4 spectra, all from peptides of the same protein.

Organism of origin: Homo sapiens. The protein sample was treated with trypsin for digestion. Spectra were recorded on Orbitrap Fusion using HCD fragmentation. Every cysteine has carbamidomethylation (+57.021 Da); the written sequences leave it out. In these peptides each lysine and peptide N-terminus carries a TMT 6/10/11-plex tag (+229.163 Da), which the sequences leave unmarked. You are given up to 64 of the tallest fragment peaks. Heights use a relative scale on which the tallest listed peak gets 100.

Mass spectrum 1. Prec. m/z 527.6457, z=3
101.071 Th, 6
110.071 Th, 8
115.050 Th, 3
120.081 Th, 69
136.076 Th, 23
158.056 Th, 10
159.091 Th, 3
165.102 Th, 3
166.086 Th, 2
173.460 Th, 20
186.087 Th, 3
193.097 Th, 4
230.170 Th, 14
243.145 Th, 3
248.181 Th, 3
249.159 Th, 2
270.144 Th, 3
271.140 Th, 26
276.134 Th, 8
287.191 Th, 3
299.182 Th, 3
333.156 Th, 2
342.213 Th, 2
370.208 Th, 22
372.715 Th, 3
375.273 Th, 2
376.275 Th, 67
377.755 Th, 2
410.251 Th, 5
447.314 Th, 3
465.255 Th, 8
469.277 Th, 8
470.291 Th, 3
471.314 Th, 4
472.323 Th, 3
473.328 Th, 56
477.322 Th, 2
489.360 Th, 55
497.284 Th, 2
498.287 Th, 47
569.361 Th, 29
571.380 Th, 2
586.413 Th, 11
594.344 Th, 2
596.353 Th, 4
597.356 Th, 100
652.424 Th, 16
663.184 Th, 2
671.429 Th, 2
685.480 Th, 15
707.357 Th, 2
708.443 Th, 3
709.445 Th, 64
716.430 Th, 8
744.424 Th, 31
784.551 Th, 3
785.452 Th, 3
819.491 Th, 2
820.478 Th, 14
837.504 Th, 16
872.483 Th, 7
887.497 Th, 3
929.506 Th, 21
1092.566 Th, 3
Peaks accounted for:
* 376.275 = y1 +K
* 489.360 = y2 +L
* 652.424 = y3 +Y
* 709.445 = y4 +G
* 837.504 = y5 +Q
* 287.191 = b1 +G
* 498.287 = b3 +PN
* 597.356 = b4 +V
* 744.424 = b5 +F
* 872.483 = b6 +Q
* 929.506 = b7 +G
* 1092.566 = b8 +Y
* 820.478 = y5-NH3
* 470.291 = a3
* 569.361 = a4
* 716.430 = a5
* 186.087 = internal-QG
* 276.134 = internal-FQ
* 333.156 = internal-FQG
* 101.071 = immonium Q
* 120.081 = immonium F
* 136.076 = immonium Y
* 230.170 = tag ion
Peptide call: GPNVFQGYLK
Chance of being right: 0.99

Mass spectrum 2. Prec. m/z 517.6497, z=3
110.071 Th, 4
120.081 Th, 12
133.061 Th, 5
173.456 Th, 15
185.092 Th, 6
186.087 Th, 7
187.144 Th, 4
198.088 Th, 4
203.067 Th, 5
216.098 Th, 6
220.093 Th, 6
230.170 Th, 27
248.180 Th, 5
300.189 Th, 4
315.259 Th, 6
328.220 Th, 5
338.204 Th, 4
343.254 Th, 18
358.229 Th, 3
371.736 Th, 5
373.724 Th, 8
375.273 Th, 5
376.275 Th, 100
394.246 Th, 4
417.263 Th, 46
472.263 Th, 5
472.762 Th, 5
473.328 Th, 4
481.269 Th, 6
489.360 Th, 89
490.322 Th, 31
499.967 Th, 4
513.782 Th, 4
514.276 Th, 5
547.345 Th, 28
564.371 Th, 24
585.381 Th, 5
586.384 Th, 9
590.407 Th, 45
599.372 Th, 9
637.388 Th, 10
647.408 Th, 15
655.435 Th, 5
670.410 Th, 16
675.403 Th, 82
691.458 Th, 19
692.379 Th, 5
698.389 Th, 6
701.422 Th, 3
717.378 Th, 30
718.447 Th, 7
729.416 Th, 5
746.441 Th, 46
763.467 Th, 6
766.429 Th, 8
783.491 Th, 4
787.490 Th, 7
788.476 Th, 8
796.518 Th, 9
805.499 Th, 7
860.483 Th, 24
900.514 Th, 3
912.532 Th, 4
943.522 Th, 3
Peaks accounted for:
* 376.275 = y1 +K
* 489.360 = y2 +L
* 590.407 = y3 +T
* 691.458 = y4 +T
* 805.499 = y5 +N
* 343.254 = b1 +I
* 490.322 = b2 +F
* 547.345 = b3 +G
* 675.403 = b4 +Q
* 746.441 = b5 +A
* 860.483 = b6 +N
* 787.490 = y5-H2O
* 788.476 = y5-NH3
* 394.246 = y5-H2O 2+
* 729.416 = b5-NH3
* 943.522 = b7-H2O
* 315.259 = a1
* 647.408 = a4
* 718.447 = a5
* 186.087 = internal-GQ
* 198.088 = internal-NT-H2O
* 216.098 = internal-NT
* 120.081 = immonium F
* 230.170 = tag ion
Peptide call: IFGQANTTLK
Chance of being right: 0.99

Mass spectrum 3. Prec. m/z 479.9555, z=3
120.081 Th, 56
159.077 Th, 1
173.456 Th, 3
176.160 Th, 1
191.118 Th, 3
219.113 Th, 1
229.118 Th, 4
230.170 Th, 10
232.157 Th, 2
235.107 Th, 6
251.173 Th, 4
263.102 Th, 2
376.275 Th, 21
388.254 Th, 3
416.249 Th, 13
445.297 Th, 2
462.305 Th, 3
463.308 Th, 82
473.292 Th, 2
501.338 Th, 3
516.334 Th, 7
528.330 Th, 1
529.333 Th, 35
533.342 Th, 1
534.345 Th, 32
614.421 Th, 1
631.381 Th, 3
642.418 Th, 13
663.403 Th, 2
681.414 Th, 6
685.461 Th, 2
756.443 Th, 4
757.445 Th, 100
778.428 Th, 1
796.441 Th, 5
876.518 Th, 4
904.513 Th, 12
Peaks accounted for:
* 376.275 = y1 +K
* 463.308 = y2 +S
* 232.157 = y2 2+
* 534.345 = y3 +A
* 681.414 = y4 +F
* 796.441 = y5 +D
* 416.249 = b1 +W
* 529.333 = b2 +L
* 642.418 = b3 +L
* 757.445 = b4 +D
* 904.513 = b5 +F
* 445.297 = y2-H2O
* 516.334 = y3-H2O
* 663.403 = y4-H2O
* 778.428 = y5-H2O
* 388.254 = a1
* 501.338 = a2
* 614.421 = a3
* 876.518 = a5
* 159.077 = internal-AS
* 191.118 = internal-FA-CO
* 219.113 = internal-FA
* 229.118 = internal-LD
* 235.107 = internal-DF-CO
* 263.102 = internal-DF
* 120.081 = immonium F
* 230.170 = tag ion
Peptide call: WLLDFASK
Chance of being right: 0.99

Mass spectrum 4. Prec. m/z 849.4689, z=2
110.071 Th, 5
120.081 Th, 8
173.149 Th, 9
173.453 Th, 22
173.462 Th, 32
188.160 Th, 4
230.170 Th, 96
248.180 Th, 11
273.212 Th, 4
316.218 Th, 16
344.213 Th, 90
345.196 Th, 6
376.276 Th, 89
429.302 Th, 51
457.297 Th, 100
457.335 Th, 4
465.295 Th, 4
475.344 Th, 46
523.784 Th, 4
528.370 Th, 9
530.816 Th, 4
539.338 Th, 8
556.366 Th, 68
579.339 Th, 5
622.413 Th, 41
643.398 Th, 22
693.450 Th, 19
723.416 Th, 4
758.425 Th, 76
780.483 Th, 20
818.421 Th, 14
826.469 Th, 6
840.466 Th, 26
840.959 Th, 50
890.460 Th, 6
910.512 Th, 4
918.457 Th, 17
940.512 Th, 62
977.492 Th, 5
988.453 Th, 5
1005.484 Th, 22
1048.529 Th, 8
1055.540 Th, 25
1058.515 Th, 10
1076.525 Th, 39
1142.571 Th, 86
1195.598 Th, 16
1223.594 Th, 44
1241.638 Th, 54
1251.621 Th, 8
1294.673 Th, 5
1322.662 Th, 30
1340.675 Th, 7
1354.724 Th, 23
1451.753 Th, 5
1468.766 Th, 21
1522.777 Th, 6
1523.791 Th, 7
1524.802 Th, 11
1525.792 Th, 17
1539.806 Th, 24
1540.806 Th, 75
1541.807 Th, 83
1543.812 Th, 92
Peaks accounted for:
* 376.276 = y1 +K
* 475.344 = y2 +V
* 622.413 = y3 +F
* 693.450 = y4 +A
* 780.483 = y5 +S
* 940.512 = y6 +C
* 1055.540 = y7 +D
* 1142.571 = y8 +S
* 1241.638 = y9 +V
* 1354.724 = y10 +I
* 344.213 = b1 +N
* 457.297 = b2 +I
* 556.366 = b3 +V
* 643.398 = b4 +S
* 758.425 = b5 +D
* 918.457 = b6 +C
* 1005.484 = b7 +S
* 1076.525 = b8 +A
* 1223.594 = b9 +F
* 1322.662 = b10 +V
* 457.335 = y2-H2O
* 539.338 = b3-NH3
* 988.453 = b7-NH3
* 1058.515 = b8-H2O
* 316.218 = a1
* 429.302 = a2
* 528.370 = a3
* 890.460 = a6
* 977.492 = a7
* 1048.529 = a8
* 1195.598 = a9
* 1294.673 = a10
* 840.466 = precursor-H2O 2+
* 840.959 = precursor-NH3 2+
* 120.081 = immonium F
* 230.170 = tag ion
Peptide call: NIVSDCSAFVK
Chance of being right: 0.99

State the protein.
Long-chain-fatty-acid--CoA ligase 1 (ACSL1, P33121).

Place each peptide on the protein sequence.
NIVSDCSAFVK (292-302), IFGQANTTLK (377-386), WLLDFASK (388-395), GPNVFQGYLK (512-521).

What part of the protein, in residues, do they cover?
Covered residues: 39/698 (6%).